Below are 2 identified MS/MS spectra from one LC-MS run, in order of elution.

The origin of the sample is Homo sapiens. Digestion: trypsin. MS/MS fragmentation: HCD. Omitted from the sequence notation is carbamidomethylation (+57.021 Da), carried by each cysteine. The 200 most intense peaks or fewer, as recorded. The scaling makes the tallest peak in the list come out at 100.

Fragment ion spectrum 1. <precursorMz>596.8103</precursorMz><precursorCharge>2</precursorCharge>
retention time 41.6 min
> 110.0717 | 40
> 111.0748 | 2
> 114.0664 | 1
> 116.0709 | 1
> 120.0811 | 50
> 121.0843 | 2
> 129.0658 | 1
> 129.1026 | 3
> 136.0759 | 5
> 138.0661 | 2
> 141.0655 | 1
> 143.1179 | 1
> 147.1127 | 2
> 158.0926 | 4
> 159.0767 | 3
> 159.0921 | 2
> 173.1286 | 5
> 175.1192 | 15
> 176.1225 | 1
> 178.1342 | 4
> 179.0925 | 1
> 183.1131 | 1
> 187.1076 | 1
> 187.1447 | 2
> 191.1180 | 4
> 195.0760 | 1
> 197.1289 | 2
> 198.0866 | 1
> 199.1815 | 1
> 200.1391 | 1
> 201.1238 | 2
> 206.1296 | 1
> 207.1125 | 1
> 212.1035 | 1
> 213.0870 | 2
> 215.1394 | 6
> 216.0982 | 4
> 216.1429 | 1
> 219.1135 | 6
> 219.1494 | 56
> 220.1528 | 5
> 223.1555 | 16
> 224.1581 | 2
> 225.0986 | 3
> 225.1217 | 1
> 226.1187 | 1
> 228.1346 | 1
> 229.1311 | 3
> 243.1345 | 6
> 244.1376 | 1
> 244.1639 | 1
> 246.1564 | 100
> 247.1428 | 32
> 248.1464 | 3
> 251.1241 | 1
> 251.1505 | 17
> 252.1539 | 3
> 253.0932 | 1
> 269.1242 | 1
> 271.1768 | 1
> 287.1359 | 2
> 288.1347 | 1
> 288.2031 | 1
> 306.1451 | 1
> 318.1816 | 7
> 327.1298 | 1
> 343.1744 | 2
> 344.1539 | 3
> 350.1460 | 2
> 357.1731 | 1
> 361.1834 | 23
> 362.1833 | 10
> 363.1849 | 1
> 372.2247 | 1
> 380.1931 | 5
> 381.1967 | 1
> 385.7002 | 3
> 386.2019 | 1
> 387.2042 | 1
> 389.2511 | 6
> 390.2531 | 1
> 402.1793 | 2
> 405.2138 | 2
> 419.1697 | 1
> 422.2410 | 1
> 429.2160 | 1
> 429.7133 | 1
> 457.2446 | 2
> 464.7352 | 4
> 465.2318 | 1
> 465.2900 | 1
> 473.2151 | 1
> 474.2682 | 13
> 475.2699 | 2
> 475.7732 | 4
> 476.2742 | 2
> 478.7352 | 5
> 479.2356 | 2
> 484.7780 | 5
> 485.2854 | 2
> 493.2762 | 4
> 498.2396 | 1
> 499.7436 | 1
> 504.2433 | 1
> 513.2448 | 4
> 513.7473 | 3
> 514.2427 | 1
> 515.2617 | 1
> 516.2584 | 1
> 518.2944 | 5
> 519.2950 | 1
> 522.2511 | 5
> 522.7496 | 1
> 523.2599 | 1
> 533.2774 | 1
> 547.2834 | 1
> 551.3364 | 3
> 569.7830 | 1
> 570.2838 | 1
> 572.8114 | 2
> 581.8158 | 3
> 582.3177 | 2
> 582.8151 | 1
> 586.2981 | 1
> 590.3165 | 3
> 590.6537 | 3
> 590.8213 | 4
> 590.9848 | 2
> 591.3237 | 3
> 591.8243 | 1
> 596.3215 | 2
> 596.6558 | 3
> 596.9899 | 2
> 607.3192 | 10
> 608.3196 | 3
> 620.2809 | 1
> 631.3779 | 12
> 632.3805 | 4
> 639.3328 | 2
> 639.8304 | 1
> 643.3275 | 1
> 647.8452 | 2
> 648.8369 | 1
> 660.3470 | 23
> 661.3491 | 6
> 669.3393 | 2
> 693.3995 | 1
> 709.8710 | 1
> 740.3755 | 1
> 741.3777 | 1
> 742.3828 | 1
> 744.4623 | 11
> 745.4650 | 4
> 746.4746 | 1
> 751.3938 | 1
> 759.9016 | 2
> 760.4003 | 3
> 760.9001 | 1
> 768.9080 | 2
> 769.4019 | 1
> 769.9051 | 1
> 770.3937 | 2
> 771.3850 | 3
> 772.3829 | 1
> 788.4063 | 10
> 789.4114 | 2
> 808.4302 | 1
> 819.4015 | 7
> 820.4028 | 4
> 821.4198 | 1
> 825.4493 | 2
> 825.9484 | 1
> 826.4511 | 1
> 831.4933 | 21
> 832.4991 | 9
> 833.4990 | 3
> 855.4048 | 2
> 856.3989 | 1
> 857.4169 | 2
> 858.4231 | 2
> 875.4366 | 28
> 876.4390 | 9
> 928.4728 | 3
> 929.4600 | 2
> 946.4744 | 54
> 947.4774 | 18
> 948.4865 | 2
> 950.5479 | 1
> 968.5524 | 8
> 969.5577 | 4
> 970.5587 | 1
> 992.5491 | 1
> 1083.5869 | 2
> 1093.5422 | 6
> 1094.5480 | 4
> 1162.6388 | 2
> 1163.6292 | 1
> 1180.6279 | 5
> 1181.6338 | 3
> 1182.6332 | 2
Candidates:
- VFASQWLN[+0.9840]AR (confident)
Matched intensity: 58%; Order taken from the database: none
Fragment assignments:
m/z 120.0811: immonium F
m/z 121.0843: immonium F isotope
m/z 141.0655: internal-AS-H2O
m/z 158.0926: y1-NH3
m/z 159.0767: internal-AS
m/z 159.0921: immonium W
m/z 175.1192: y1
m/z 176.1225: y1 isotope
m/z 191.1180: internal-FA-CO
m/z 198.0866: internal-SQ-H2O
m/z 216.0982: internal-SQ
m/z 219.1135: internal-FA
m/z 219.1494: a2
m/z 220.1528: a2 isotope
m/z 229.1311: b2-H2O
m/z 246.1564: y2
m/z 247.1428: b2
m/z 248.1464: b2 isotope
m/z 269.1242: internal-ASQ-H2O
m/z 287.1359: internal-ASQ
m/z 288.1347: internal-FAS-H2O
m/z 306.1451: internal-FAS
m/z 318.1816: b3
m/z 343.1744: y3-H2O
m/z 344.1539: y3-NH3
m/z 361.1834: y3
m/z 362.1833: y3 isotope
m/z 363.1849: y3 2nd isotope
m/z 402.1793: internal-SQW
m/z 405.2138: b4
m/z 429.2160: y7-H2O^2
m/z 429.7133: y7-NH3^2
m/z 457.2446: y4-NH3
m/z 464.7352: y8-H2O^2
m/z 473.2151: internal-ASQW
m/z 474.2682: y4
m/z 475.2699: y4 isotope
m/z 515.2617: b5-H2O
m/z 533.2774: b5
m/z 660.3470: y5
m/z 661.3491: y5 isotope
m/z 771.3850: y6-NH3
m/z 772.3829: y6-NH3 isotope
m/z 788.4063: y6
m/z 789.4114: y6 isotope
m/z 875.4366: y7
m/z 876.4390: y7 isotope
m/z 928.4728: y8-H2O
m/z 929.4600: b8-H2O
m/z 946.4744: y8
m/z 947.4774: y8 isotope
m/z 948.4865: y8 2nd isotope
m/z 1093.5422: y9
m/z 1094.5480: y9 isotope

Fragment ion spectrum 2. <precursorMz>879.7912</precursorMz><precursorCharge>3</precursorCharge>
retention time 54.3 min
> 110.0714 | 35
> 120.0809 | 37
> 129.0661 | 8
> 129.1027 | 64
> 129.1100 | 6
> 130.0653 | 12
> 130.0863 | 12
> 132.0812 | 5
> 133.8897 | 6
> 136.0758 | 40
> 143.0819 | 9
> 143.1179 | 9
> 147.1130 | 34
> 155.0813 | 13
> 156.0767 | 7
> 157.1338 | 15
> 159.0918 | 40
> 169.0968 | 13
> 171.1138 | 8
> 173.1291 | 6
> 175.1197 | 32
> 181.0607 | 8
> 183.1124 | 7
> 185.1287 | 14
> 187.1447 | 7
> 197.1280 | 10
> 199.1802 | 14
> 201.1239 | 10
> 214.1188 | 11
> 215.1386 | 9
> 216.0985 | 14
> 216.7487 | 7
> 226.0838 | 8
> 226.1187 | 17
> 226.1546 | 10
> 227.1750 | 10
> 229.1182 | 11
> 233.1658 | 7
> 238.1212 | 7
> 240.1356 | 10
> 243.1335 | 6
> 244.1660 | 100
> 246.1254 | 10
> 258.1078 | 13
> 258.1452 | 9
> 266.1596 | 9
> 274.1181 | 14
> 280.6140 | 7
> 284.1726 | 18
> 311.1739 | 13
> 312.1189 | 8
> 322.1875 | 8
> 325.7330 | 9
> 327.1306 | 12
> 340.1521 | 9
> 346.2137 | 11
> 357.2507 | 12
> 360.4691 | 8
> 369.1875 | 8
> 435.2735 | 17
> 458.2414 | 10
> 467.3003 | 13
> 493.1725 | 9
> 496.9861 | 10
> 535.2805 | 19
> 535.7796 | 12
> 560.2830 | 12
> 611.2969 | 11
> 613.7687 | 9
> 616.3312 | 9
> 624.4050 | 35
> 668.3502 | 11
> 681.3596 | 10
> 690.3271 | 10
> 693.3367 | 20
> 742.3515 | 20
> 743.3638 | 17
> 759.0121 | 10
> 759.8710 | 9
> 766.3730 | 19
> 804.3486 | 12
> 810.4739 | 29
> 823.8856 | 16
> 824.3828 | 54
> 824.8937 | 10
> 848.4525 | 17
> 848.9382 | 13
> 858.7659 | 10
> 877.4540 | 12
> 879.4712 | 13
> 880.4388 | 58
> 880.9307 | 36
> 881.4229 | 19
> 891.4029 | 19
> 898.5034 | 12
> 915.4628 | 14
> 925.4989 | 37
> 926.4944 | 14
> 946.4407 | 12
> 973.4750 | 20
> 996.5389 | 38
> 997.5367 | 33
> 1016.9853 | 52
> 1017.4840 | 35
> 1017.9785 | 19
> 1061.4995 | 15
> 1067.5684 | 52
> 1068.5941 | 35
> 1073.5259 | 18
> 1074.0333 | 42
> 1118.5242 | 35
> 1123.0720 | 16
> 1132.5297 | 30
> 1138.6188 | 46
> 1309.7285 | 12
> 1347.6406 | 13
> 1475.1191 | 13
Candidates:
- KAPAVEAGAGSSSSQGLAAADGEGPLLPK as its M+1 isotope (probable)
Matched intensity: 29%; Order taken from the database: K1-V5, E6-G16, G22-E23, G24-L26
Fragment assignments:
m/z 129.1027: y1-H2O
m/z 130.0863: y1-NH3
m/z 147.1130: y1
m/z 183.1124: b2-NH3
m/z 214.1188: internal-AAA
m/z 216.0985: internal-AGS
m/z 226.1546: y2-H2O
m/z 240.1356: internal-APA
m/z 244.1660: y2
m/z 258.1078: internal-EAG
m/z 357.2507: y3
m/z 467.3003: b5
m/z 624.4050: y6
m/z 693.3367: b16^2
m/z 810.4739: y8
m/z 925.4989: y9
m/z 926.4944: y9 isotope
m/z 996.5389: y10
m/z 997.5367: y10 isotope
m/z 1067.5684: y11
m/z 1138.6188: y12